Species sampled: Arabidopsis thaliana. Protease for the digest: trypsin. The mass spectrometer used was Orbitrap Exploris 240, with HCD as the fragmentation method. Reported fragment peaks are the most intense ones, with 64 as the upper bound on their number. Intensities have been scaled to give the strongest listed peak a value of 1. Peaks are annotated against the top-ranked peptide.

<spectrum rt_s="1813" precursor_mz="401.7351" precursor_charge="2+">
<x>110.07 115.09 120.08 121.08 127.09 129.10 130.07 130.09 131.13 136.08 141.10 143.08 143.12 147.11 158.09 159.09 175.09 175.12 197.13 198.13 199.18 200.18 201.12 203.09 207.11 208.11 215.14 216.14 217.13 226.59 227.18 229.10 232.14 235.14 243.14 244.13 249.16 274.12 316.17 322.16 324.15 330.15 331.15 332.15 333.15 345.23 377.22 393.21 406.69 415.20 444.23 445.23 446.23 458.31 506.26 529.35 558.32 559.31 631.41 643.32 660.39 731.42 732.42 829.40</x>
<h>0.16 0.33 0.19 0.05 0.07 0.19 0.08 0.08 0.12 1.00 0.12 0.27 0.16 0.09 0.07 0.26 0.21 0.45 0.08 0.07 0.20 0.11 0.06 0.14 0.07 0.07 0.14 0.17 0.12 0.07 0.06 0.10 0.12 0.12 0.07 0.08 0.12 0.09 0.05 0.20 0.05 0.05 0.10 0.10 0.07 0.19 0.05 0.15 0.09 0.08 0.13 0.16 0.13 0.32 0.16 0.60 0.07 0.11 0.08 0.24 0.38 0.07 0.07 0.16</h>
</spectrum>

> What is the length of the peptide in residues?
The peptide is 8 residues long.

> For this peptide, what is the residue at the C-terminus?
The residue is arginine (R).

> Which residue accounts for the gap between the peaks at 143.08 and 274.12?
Observed difference: 131.04. Matching residue: methionine (M). Residue mass: 131.04.

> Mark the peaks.
175.12 [y1 +R] | 232.14 [y2 +G] | 345.23 [y3 +L] | 458.31 [y4 +L] | 529.35 [y5 +A] | 660.39 [y6 +M] | 731.42 [y7 +A] | 143.08 [b2 +AA] | 274.12 [b3 +M] | 158.09 [y1-17] | 115.09 [a2] | 316.17 [MAL internal]

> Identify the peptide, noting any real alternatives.
AAMALLGR
How sure: almost certain, 99%
Other possibilities: none

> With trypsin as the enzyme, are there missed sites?
No missed cleavages.

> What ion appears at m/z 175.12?
Peak at m/z 175.12, assigned y1: the last residue (R), charge 1+.

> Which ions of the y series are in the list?
y1, y2, y3, y4, y5, y6 and y7.